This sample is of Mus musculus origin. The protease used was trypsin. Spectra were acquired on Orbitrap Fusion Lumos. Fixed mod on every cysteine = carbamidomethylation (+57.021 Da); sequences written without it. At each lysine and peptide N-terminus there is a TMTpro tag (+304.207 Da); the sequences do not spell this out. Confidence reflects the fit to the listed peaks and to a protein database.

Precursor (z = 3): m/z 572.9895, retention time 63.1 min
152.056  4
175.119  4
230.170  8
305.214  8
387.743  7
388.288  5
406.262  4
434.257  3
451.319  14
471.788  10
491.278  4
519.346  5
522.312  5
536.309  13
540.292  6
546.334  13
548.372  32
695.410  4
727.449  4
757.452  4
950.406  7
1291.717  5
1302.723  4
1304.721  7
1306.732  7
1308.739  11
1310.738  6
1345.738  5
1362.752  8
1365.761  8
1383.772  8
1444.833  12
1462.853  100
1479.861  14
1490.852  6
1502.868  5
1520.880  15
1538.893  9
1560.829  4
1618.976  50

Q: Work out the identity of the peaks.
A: 451.32 -> y1; 548.37 -> y2; 434.26 -> b1; 387.74 -> b4(2+); 757.45 -> b4-NH3; 471.79 -> b6-H3PO4(2+); 536.31 -> b7-H3PO4(2+); 406.26 -> a1; 305.21 -> whole tag

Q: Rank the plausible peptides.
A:
- EALRVS[+79.9663]EPK [confident]

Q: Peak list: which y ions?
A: y1 and y2.

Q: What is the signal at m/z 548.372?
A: The identity of the m/z 548.372 peak is y2: the last 2 residues (PK), charge 1+.